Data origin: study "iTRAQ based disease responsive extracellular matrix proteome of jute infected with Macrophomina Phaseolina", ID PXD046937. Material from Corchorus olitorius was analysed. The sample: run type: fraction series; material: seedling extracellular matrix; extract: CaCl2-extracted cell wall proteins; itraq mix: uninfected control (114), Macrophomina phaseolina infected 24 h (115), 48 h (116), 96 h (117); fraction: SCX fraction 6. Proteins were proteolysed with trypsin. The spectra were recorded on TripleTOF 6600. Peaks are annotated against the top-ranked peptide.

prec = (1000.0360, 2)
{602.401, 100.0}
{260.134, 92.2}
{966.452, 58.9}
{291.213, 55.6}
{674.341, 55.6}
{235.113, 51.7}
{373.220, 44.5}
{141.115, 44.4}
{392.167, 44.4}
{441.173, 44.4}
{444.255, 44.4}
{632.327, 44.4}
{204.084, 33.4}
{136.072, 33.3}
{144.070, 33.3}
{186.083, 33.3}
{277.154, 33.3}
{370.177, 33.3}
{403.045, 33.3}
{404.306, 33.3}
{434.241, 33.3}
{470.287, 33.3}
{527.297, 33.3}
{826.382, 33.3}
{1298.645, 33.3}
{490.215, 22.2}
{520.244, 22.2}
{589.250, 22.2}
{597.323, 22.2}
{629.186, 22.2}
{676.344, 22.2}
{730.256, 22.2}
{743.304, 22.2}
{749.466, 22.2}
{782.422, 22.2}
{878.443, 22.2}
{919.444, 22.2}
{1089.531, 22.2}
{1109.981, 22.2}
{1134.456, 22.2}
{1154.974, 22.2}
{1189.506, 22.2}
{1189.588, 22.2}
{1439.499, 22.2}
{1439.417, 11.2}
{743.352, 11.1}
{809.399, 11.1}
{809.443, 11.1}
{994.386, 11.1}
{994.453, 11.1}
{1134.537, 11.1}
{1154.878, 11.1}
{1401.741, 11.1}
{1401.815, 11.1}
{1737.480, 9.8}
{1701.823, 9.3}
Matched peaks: 291.213 (y1 +K[+144.1021]); 404.306 (y2 +L); 602.401 (y4 +PT); 749.466 (y5 +F); 260.134 (b1 +[+144.1021]-D); 373.220 (b2 +L); 444.255 (b3 +A); 674.341 (b5 +TE); 966.452 (b7 +YE); 527.297 (b4-H2O); 520.244 (internal YEVQ)
Peptide candidates:
- [+144.1021]-DLATEYEVQGFPTLK[+144.1021], very high, 99%
Modified residues: an iTRAQ 4-plex tag on the N-terminus and an iTRAQ 4-plex tag on K15
Elemental formula: C86[13C]6H143N19[15N]2O28
Error: +1.1 ppm
Share of listed intensity explained: 34%
Precursor neutral mass: 1998.057 Da
Residues the ladder does not order: T4-E5, Y6-E7, V8-G10, P12-T13